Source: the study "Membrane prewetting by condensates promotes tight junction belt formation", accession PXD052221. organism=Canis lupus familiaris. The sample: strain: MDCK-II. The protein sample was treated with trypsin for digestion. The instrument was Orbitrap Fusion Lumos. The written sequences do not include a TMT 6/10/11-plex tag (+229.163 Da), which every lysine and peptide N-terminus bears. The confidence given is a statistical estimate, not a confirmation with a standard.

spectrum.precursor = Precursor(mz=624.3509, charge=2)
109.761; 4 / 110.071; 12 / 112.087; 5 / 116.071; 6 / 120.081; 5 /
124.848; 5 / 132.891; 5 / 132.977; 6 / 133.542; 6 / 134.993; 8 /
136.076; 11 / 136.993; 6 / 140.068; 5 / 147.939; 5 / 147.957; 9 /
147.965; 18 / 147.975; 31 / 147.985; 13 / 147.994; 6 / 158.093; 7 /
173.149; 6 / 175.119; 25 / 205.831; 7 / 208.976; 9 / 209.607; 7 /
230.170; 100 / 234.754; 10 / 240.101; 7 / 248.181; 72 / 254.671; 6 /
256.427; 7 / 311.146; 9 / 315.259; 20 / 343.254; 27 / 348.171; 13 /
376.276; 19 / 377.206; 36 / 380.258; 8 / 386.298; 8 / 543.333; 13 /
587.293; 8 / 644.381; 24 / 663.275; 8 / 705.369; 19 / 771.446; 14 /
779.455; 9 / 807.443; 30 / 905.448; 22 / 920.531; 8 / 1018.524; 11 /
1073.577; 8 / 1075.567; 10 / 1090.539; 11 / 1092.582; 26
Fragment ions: 175.119: y1, 705.369: y5, 905.448: y7, 343.254: b1, 543.333: b3, 644.381: b4, 807.443: b5, 920.531: b6, 1073.577: b7, 158.093: y1-NH3, 311.146: y2-NH3, 587.293: y4-NH3, 315.259: a1, 386.298: a2, 110.071: Imm-H, 112.087: Imm-R-NH3, 136.076: Imm-Y, 230.170: tag ion
Peptide: LAETYLH[Oxidation]R (90%)
Modified residues: oxidation on H7; Elemental formula: C53[13C]4H91N14[15N]O16; Calculated monoisotopic mass: 1246.6873 Da; Precursor mass error: -0.0 ppm; Bonds covered: 6 of 7; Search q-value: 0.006; Protein match: Probable ATP-dependent RNA helicase DDX6 (DDX6, A0A8C0RCL5); Position in protein: 414-421; Species: Canis lupus; Stretches of unproven order: A2-E3